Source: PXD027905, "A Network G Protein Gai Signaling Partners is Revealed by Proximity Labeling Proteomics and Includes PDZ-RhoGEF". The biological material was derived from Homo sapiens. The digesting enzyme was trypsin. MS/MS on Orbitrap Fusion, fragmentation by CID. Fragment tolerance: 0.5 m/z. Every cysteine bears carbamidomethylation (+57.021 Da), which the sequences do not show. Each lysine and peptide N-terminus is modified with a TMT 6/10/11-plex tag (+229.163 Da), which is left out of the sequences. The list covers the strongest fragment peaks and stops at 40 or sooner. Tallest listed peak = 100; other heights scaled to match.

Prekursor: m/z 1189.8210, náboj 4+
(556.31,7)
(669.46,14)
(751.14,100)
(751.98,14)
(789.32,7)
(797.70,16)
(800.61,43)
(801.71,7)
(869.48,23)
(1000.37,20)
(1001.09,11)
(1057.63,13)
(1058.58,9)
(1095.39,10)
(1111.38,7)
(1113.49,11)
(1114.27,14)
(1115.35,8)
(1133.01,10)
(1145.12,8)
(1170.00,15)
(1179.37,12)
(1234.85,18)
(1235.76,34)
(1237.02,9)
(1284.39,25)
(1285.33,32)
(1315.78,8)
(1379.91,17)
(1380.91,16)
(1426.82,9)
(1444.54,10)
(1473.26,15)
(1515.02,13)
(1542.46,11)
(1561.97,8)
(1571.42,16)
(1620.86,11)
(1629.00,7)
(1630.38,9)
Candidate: NVLLQMEEEEDDDDGDIVLENLGQTIVPDLGSLESQHDFR (90%)
Chemical formula: C199[13C]4H320N51[15N]O77S
Mass error: +0.0 ppm
Share of listed intensity explained: 49%
Protein match: Anoctamin-6 (ANO6, Q4KMQ2)
Position in protein: 7-46
Neutral mass: 4755.255 Da
Residues the ladder does not order: N1-L4, M6-E7, D11-I17, L19-E20, N21-L22, G23-I26, P28-E34, S35-R40
Fragment annotation:
m/z 669.46: b4
m/z 751.14: y13^2+
m/z 789.32: y6
m/z 797.70: b5
m/z 800.61: y14^2+
m/z 1057.63: b7
m/z 1058.58: b7 isotope
m/z 1113.49: y20^2+
m/z 1145.12: b18^2+
m/z 1234.85: y22^2+
m/z 1284.39: y23^2+
m/z 1315.78: b9
m/z 1379.91: b22^2+
m/z 1426.82: y26^2+ or b10-H2O
m/z 1444.54: b10
m/z 1629.00: b27^2+